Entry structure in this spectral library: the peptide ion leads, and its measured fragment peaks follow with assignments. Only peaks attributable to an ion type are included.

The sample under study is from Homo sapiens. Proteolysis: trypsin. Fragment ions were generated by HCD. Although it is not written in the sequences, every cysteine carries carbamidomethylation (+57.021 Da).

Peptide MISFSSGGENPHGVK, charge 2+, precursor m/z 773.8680
m/z 104.053 intensité 15.9 "imm. M", m/z 110.071 intensité 22.6 "imm. H", m/z 120.081 intensité 17.4 "imm. F", m/z 130.086 intensité 3.2 "y1-NH3", m/z 147.112 intensité 13.7 "y1"
m/z 201.123 intensité 4.3 "IS internal", m/z 207.113 intensité 26.0 "SF-CO internal", m/z 217.137 intensité 100.0 "a2", m/z 235.107 intensité 6.4 "SF internal", m/z 245.131 intensité 34.4 "b2"
m/z 303.201 intensité 16.3 "y3", m/z 314.151 intensité 18.0 "b3-H2O", m/z 332.164 intensité 21.6 "b3", m/z 440.261 intensité 5.3 "y4", m/z 534.756 intensité 5.0 "y11^2+"
m/z 537.310 intensité 27.9 "y5", m/z 651.357 intensité 6.9 "y6", m/z 651.803 intensité 18.3 "y13^2+", m/z 780.386 intensité 3.6 "y7", m/z 837.412 intensité 11.9 "y8"
m/z 894.443 intensité 27.4 "y9", m/z 981.469 intensité 34.2 "y10", m/z 1068.504 intensité 56.2 "y11", m/z 1215.561 intensité 14.4 "y12", m/z 1302.598 intensité 50.2 "y13"
Confidence: secure

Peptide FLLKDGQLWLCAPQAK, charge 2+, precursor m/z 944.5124
m/z 120.081 intensité 44.0 "imm. F", m/z 129.103 intensité 100.0 "y1-H2O", m/z 130.086 intensité 7.0 "y1-NH3", m/z 147.113 intensité 20.4 "y1", m/z 159.091 intensité 10.1 "imm. W"
m/z 218.151 intensité 8.5 "y2", m/z 226.119 intensité 32.9 "PQ internal", m/z 233.165 intensité 48.7 "a2", m/z 242.186 intensité 27.8 "LK internal", m/z 261.159 intensité 76.4 "b2"
m/z 297.156 intensité 21.4 "APQ internal", m/z 357.212 intensité 5.2 "LKD internal", m/z 425.253 intensité 5.1 "y4-H2O", m/z 443.263 intensité 88.4 "y4", m/z 514.298 intensité 25.6 "y5"
m/z 617.371 intensité 6.4 "b5", m/z 674.331 intensité 22.3 "y6", m/z 787.411 intensité 21.1 "y7", m/z 973.490 intensité 25.5 "y8", m/z 1086.564 intensité 8.6 "y9"
m/z 1214.686 intensité 6.8 "b10", m/z 1271.665 intensité 5.5 "y11", m/z 1386.686 intensité 18.4 "y12", m/z 1514.780 intensité 7.3 "y13"
Confidence: secure

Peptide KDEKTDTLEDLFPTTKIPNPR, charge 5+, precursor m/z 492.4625
m/z 102.055 intensité 5.4 "imm. E", m/z 120.081 intensité 100.0 "imm. F", m/z 171.112 intensité 6.0 "PT-CO internal", m/z 175.119 intensité 5.6 "y1", m/z 187.144 intensité 3.4 "TL-CO internal"
m/z 199.107 intensité 4.0 "PT internal", m/z 215.138 intensité 4.5 "TL internal", m/z 230.149 intensité 4.7 "KT internal", m/z 242.137 intensité 3.6 "y4^2+", m/z 272.171 intensité 4.7 "y2"
m/z 341.869 intensité 9.3 "y9^3+", m/z 463.774 intensité 6.4 "y8^2+", m/z 483.266 intensité 31.9 "y4", m/z 503.295 intensité 4.0 "y9-H2O^2+", m/z 503.795 intensité 4.1 "y9-H2O^2+ isotope"
m/z 512.300 intensité 27.0 "y9^2+", m/z 588.273 intensité 21.2 "b10^2+", m/z 596.350 intensité 10.5 "y5", m/z 644.815 intensité 4.7 "b11^2+", m/z 724.445 intensité 5.0 "y6"
m/z 825.493 intensité 6.7 "y7", m/z 1175.537 intensité 3.7 "b10"
Confidence: secure

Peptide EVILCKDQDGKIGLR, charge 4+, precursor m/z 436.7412
m/z 133.043 intensité 7.8 "imm. C(cam)", m/z 175.119 intensité 18.6 "y1", m/z 186.123 intensité 16.0 "GK internal", m/z 201.123 intensité 48.7 "a2", m/z 211.107 intensité 7.8 "b2-H2O"
m/z 229.118 intensité 7.8 "b2", m/z 274.122 intensité 12.8 "LC internal", m/z 289.132 intensité 10.4 "CK internal", m/z 322.215 intensité 53.3 "y6^2+", m/z 324.191 intensité 9.7 "b3-H2O"
m/z 345.224 intensité 54.2 "y3", m/z 404.161 intensité 7.9 "CKD internal", m/z 430.558 intensité 95.6 "y11^3+", m/z 443.758 intensité 9.5 "y8^2+", m/z 458.307 intensité 68.3 "y4"
m/z 468.253 intensité 100.0 "y12^3+", m/z 501.271 intensité 23.7 "y9^2+", m/z 505.948 intensité 27.7 "y13^3+", m/z 565.319 intensité 55.9 "y10^2+", m/z 636.324 intensité 8.2 "y11-H2O^2+"
m/z 636.822 intensité 16.1 "y11-NH3^2+", m/z 643.425 intensité 15.1 "y6", m/z 645.334 intensité 73.4 "y11^2+", m/z 701.876 intensité 22.1 "y12^2+", m/z 758.453 intensité 8.7 "y7"
m/z 886.515 intensité 7.5 "y8", m/z 1001.536 intensité 12.5 "y9"
Confidence: secure

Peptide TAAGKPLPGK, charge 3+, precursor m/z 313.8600
m/z 129.102 intensité 100.0 "y1-H2O", m/z 130.086 intensité 14.4 "y1-NH3", m/z 145.097 intensité 57.2 "a2", m/z 147.113 intensité 18.7 "y1", m/z 155.082 intensité 7.7 "b2-H2O"
m/z 173.092 intensité 18.8 "b2", m/z 186.124 intensité 38.3 "y2-H2O", m/z 204.134 intensité 21.4 "y2", m/z 283.176 intensité 6.8 "y3-H2O", m/z 301.187 intensité 78.8 "y3"
m/z 384.244 intensité 7.6 "y8^2+", m/z 511.325 intensité 22.1 "y5"
Confidence: secure